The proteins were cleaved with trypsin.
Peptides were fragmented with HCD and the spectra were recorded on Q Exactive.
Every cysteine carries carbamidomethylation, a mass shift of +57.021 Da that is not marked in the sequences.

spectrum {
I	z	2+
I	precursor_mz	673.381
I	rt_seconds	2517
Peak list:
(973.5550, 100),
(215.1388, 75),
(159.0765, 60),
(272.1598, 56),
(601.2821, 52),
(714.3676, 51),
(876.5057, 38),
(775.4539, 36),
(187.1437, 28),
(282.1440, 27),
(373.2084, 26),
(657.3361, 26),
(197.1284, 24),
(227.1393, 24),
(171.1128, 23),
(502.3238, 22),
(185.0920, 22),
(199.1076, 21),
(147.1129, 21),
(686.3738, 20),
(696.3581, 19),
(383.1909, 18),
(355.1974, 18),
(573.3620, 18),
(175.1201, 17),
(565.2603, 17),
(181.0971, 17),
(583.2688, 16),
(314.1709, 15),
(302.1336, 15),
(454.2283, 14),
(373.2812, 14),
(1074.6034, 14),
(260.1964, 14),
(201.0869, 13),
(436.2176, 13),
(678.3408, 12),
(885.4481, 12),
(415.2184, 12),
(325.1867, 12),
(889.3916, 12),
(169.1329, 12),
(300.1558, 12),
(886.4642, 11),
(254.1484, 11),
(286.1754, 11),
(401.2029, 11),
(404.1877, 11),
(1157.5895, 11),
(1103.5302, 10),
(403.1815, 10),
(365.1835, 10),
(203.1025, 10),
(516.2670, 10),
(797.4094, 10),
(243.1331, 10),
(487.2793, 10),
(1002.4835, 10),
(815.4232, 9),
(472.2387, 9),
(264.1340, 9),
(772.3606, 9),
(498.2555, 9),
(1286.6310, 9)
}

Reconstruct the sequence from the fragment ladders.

With a charge of 2+, the precursor at m/z 673.381 amounts to 1344.747 Da as a neutral molecule.

y series, C-terminal end first, starting from the mass of water plus a proton (19.018):
y1 147.1129: +128.0951 = K
y2 260.1964: +113.0835 = L/I
y3 373.2812: +113.0848 = L/I
y4 502.3238: +129.0426 = E
y5 573.3620: +71.0382 = A
y7 775.4539: +202.0919 = possibly A + M, or T + T (order not shown)
y8 876.5057: +101.0518 = T
y9 973.5550: +97.0493 = P
y10 1074.6034: +101.0484 = T
What remains between the final y ion and the whole peptide (MH+)? 271.15 = unidentified residues

b ions: N-terminus first, starting mass one proton (1.007):
b2 159.0765: +158.0692 = possibly A + S, or G + T (order not shown)
b3 272.1598: +113.0833 = L/I
b4 373.2084: +101.0486 = T

Result: <gap 158.0692>LTPT<gap 202.0919>AELLK, incomplete where a mass is shown. L = Leu or Ile.

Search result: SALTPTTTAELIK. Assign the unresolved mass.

158.0692 = SA (calculated 158.069)
202.0919 = TT (calculated 202.095)
The whole peptide comes to 1344.750 Da, against 1344.747 measured.

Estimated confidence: almost certain, 99%
Labelled peaks: 147.1129 (y1), 260.1964 (y2), 373.2812 (y3), 502.3238 (y4), 573.3620 (y5), 775.4539 (y7), 876.5057 (y8), 973.5550 (y9), 487.2793 (y9²⁺), 1074.6034 (y10), 159.0765 (b2), 272.1598 (b3), 373.2084 (b4), 254.1484 (b3-H2O), 355.1974 (b4-H2O), 282.1440 (int TPT-H2O), 286.1754 (int ALT), 300.1558 (int TPT), 302.1336 (int TAE), 314.1709 (int AEL), 401.2029 (int TPTT), 403.1815 (int TTAE), 415.2184 (int TAEL), 472.2387 (int PTTTA), 601.2821 (int PTTTAE)